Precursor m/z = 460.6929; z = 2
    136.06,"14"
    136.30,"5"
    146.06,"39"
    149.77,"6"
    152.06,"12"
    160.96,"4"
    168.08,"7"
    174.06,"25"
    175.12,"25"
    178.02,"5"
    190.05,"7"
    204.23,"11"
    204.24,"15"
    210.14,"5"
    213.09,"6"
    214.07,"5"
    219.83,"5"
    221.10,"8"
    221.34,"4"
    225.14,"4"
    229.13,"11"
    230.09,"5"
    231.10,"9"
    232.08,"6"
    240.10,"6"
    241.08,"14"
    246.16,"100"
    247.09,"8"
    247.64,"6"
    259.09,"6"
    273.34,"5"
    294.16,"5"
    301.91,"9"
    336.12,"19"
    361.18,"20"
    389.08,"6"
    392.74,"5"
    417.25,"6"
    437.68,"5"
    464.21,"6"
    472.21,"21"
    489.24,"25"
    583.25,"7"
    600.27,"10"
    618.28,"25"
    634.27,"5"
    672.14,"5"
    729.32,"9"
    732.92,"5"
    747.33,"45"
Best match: [Acetyl]-MEEQDAR, 0.99
Formula: C35H57N11O16S
Calculated mass: 919.3705 Da
Precursor error: +0.8 ppm
Share of listed intensity explained: 62%
Bond coverage: 6 of 6
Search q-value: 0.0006
Neutral mass: 919.371 Da
Order not shown by the fragments: none
Ions assigned: 146.06 -> a1; 174.06 -> b1; 175.12 -> y1; 229.13 -> y2-NH3; 231.10 -> int EE-CO; 241.08 -> int EE-H2O; 246.16 -> y2; 259.09 -> int EE; 361.18 -> y3; 472.21 -> y4-NH3; 489.24 -> y4; 600.27 -> y5-H2O; 618.28 -> y5; 729.32 -> y6-H2O; 747.33 -> y6

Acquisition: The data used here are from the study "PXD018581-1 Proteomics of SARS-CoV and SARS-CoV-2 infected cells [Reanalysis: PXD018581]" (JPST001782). The enzyme used for digestion was trypsin. The experiment used Q Exactive HF-X as its mass spectrometer.